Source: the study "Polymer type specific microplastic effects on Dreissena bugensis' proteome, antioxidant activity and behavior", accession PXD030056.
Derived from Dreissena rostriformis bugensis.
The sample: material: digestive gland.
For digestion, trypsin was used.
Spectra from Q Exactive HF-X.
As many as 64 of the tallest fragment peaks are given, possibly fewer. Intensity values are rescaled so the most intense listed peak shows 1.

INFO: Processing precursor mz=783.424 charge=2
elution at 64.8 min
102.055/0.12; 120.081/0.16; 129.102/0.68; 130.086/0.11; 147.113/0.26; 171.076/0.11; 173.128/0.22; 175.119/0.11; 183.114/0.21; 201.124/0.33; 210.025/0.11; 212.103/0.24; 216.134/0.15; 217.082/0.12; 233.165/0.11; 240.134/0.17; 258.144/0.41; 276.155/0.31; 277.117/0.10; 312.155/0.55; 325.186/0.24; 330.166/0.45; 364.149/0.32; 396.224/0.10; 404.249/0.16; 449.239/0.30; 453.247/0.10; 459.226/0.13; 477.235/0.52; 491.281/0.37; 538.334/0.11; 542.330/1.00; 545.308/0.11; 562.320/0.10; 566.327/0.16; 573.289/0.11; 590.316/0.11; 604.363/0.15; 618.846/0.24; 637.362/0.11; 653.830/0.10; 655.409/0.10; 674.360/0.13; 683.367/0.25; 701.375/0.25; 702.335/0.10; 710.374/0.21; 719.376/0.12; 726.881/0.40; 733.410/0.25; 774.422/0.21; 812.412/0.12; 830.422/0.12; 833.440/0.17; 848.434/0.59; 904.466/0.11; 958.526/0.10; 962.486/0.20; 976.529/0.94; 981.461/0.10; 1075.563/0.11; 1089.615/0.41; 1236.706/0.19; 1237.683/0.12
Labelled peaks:
147.113: y1 +K
276.155: y2 +E
404.249: y3 +K
491.281: y4 +S
604.363: y5 +L
733.410: y6 +E
848.434: y7 +D
976.529: y8 +K
1089.615: y9 +I
545.308: y9++
618.846: y10++ +F
683.367: y11++ +E
726.881: y12++ +S
201.124: b2 +LS
330.166: b3 +E
477.235: b4 +F
590.316: b5 +I
833.440: b7 +KD
962.486: b8 +E
1075.563: b9 +L
710.374: b12++ +SKE
129.102: y1-H2O
130.086: y1-NH3
258.144: y2-H2O
830.422: y7-H2O
958.526: y8-H2O
674.360: y11-H2O++
183.114: b2-H2O
312.155: b3-H2O
459.226: b4-H2O
573.289: b10-NH3++
173.128: a2
449.239: a4
562.320: a5
774.422: parent-H2O++
216.134: internal SK
217.082: internal SE
277.117: internal EF
364.149: internal SEF
102.055: immonium E
120.081: immonium F
Candidates, best first:
1) LSEFIKDELSKEK (prob. 99%)
Mods: none; Share of listed intensity explained: 73%; Backbone bonds with an ion: 12 of 12; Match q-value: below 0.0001; Protein: Complement component 1 Q subcomponent-binding protein, mitochondrial (DPMN_009224, A0A9D4MZ78); Protein positions: 35-47; Stretches of unproven order: none